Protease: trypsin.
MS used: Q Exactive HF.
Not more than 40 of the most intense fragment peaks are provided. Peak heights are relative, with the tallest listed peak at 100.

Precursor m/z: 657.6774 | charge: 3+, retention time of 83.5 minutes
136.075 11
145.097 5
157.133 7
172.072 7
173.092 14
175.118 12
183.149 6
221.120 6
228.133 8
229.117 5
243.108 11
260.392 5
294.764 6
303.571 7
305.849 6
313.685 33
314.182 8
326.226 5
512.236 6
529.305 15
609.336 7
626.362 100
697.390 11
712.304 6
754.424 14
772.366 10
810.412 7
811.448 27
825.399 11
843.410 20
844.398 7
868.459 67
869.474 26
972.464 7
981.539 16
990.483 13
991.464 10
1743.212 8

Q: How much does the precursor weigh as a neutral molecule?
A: 1970.010 Da; that is (m/z − 1.00728) times 3.

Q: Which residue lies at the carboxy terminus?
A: The residue is arginine (R).

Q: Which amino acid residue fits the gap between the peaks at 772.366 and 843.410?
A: The spacing of 71.044 matches alanine (A), whose residue mass is 71.037.

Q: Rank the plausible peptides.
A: TALDELEAFLGGGAPSGPLR - 99%

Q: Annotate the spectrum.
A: 145.097 is a2, 172.072 is internal-GGG, 173.092 is b2, 175.118 is y1, 228.133 is internal-LGG, 229.117 is internal-LD, 243.108 is internal-GGGA, 313.685 is y6++, 512.236 is b5-H2O, 529.305 is y5, 609.336 is y6-NH3, 626.362 is y6, 697.390 is y7, 754.424 is y8, 772.366 is b7, 811.448 is y9, 825.399 is b8-H2O, 843.410 is b8, 868.459 is y10, 972.464 is b9-H2O, 981.539 is y11, 990.483 is b9